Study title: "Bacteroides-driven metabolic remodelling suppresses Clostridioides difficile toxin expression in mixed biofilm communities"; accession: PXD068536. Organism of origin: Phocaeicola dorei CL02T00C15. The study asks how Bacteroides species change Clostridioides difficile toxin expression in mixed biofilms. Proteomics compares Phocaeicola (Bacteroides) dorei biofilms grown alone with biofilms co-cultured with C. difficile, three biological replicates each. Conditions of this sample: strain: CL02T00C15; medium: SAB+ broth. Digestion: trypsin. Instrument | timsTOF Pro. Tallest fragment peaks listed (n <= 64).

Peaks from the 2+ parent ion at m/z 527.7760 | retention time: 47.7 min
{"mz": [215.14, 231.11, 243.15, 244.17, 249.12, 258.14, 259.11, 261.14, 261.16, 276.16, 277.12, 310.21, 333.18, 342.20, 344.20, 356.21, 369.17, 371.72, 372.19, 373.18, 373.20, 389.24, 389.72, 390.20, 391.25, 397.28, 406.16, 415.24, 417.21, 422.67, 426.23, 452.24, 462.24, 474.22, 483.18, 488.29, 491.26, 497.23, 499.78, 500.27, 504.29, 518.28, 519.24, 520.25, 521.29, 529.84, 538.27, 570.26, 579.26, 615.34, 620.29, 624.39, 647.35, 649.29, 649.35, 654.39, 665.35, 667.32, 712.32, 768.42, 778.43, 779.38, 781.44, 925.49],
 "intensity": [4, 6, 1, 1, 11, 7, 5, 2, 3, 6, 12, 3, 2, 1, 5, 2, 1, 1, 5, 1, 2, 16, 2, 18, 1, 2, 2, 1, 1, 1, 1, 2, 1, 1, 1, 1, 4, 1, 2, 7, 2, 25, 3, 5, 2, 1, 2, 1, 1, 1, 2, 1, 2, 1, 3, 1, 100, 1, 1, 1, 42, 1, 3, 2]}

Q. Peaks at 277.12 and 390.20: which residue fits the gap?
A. Gap: 113.08 | Match: leucine or isoleucine (L/I) | Residue mass: 113.08

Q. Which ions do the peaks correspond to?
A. 249.12 -> a2, 258.14 -> y2-H2O, 259.11 -> b2-H2O, 276.16 -> y2, 277.12 -> b2, 333.18 -> y5^2+, 372.19 -> b3-H2O, 389.24 -> y3, 389.72 -> y6^2+, 390.20 -> b3, 500.27 -> y4-H2O, 518.28 -> y4, 647.35 -> y5-H2O, 665.35 -> y5, 778.43 -> y6, 925.49 -> y7

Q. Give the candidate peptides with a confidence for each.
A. EFIFEIEK (confident)

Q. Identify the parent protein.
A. TonB-dependent receptor (DWW04_02465, A0A412ZKY8), residues 47 to 54 (other genes whose proteins hold it: 8).

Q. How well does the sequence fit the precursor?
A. Calculated m/z: 527.7764; error: -0.8 ppm.